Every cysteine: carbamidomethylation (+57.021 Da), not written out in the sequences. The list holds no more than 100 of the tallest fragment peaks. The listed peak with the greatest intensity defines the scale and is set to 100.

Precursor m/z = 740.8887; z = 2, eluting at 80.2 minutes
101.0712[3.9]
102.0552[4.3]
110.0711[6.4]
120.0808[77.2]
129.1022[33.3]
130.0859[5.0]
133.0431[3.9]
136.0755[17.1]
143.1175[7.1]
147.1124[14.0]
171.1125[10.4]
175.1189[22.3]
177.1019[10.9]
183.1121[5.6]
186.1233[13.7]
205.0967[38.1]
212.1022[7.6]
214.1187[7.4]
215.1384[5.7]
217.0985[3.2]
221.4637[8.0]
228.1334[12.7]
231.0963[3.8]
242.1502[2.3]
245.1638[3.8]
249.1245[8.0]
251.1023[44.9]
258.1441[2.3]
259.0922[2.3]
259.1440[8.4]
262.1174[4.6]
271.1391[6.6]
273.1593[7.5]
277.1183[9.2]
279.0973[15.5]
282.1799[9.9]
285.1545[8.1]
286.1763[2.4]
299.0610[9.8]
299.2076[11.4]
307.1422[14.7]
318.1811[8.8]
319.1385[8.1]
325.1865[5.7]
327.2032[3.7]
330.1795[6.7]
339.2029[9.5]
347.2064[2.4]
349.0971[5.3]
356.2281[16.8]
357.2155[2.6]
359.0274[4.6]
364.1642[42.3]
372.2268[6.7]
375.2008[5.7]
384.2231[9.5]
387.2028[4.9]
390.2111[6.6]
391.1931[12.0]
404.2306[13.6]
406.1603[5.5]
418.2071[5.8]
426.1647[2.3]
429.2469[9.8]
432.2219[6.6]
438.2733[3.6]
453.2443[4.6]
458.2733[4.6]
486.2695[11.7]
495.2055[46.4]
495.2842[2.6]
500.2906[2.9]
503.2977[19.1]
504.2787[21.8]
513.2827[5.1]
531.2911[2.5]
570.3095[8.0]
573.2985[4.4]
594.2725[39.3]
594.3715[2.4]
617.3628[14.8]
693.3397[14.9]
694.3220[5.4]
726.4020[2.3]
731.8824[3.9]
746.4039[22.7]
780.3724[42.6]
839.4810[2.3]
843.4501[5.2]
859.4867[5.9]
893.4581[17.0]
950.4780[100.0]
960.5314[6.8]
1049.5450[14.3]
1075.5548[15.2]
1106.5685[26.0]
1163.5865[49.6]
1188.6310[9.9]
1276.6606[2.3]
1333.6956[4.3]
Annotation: 147.1124 [y1 +K] | 307.1422 [y2 +C] | 364.1642 [y3 +G] | 495.2055 [y4 +M] | 594.2725 [y5 +V] | 693.3397 [y6 +V] | 780.3724 [y7 +S] | 893.4581 [y8 +L] | 950.4780 [y9 +G] | 1049.5450 [y10 +V] | 1106.5685 [y11 +G] | 1163.5865 [y12 +G] | 1276.6606 [y13 +L] | 1333.6956 [y14 +G] | 205.0967 [b2 +FG] | 318.1811 [b3 +L] | 375.2008 [b4 +G] | 432.2219 [b5 +G] | 531.2911 [b6 +V] | 129.1022 [y1-H2O] | 130.0859 [y1-NH3] | 573.2985 [y12-H2O^2] | 513.2827 [b6-H2O] | 177.1019 [a2] | 347.2064 [a4] | 404.2306 [a5] | 503.2977 [a6] | 731.8824 [parent-H2O^2] | 143.1175 [int. GL-CO] | 171.1125 [int. GL] | 214.1187 [int. GGV] | 228.1334 [int. GLG] | 258.1441 [int. GLS] | 271.1391 [int. GGVG] | 285.1545 [int. GLGG] | 286.1763 [int. SVV] | 327.2032 [int. LGGV] | 349.0971 [int. MGC] | 357.2155 [int. VGLS] | 387.2028 [int. VVMG] | 120.0808 [imm F] | 133.0431 [imm C(cam)]
Best match: FGLGGVGLSVVMGCK
Certainty: confident, 99%
Mods: only the fixed ones | Chemical formula: C65H109N17O18S2 | Precursor mass error: +3.4 ppm | Share of listed intensity explained: 60% | Residues the ladder does not order: none

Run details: Sampled organism(s): Homo sapiens. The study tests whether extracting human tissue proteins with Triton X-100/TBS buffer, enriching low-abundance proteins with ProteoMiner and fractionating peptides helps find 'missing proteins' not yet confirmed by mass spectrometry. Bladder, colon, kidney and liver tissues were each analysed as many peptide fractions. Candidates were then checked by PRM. Sample conditions: material: liver tissue; method: LC-MS/MS, Q Exactive HF. The data were collected using HCD fragmentation.